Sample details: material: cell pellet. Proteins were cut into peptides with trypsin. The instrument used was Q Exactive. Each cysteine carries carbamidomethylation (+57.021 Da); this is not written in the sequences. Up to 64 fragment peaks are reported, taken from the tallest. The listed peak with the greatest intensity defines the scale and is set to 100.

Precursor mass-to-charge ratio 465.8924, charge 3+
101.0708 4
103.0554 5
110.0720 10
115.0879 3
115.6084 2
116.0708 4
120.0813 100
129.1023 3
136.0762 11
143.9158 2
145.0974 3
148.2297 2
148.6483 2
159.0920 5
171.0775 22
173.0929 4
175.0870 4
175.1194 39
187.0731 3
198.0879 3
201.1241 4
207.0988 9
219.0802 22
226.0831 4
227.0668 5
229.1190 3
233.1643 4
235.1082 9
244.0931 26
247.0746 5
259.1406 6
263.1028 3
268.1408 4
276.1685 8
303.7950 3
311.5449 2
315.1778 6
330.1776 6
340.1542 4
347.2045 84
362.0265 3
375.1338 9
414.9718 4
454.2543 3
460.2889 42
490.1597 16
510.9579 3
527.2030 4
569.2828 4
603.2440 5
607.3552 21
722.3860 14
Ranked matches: {"DMQDLADFIATR": "very high, 99%"}
Mods: none
Matched intensity: 76%
Measured neutral mass: 1394.655 Da
Residues whose order the peaks leave open: D1-M2
Fragment matches: 120.0813: imm(F), 347.2045: y3, 460.2889: y4, 175.1194: y1, 244.0931: int QD, 219.0802: a2, 607.3552: y5, 490.1597: b4, 722.3860: y6, 235.1082: int DF-CO, 375.1338: b3, 276.1685: y2, 330.1776: y3-NH3, 259.1406: y2-NH3, 247.0746: b2, 603.2440: b5, 101.0708: imm(Q), 173.0929: int AT, 201.1241: int DL-CO, 187.0731: int AD, 145.0974: int AT-CO, 229.1190: int DL, 263.1028: int DF